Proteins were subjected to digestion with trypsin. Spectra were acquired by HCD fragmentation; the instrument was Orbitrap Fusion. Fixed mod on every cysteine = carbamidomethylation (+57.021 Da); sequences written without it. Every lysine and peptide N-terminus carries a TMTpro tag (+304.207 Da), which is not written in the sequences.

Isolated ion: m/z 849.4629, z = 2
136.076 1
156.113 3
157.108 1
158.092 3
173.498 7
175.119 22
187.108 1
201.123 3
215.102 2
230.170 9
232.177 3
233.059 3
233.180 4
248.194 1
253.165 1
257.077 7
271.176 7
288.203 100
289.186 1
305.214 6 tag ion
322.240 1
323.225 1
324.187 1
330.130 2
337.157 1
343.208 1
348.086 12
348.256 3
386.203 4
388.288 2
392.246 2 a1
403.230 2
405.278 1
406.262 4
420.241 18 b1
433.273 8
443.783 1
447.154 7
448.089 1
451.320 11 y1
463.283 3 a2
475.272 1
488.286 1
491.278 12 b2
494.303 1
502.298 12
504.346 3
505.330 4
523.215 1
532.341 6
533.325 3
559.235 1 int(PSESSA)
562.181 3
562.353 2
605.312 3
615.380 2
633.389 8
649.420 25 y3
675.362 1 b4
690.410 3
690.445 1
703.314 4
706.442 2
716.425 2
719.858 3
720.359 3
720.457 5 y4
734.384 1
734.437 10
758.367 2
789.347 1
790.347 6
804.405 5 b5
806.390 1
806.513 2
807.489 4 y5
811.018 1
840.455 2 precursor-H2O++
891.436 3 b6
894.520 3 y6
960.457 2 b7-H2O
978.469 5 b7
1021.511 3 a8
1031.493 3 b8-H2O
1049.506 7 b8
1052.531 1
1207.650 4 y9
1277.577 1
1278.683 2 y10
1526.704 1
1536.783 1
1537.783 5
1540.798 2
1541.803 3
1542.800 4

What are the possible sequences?
DAPSESSAPTK
Estimated confidence: 99%
Also possible: none close

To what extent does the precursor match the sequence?
Calculated m/z: 849.4637; error: -1.0 ppm.

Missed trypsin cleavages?
Zero missed sites.

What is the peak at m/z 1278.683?
m/z 1278.683 = y10; the last 10 residues (APSESSAPTK), charge 1+.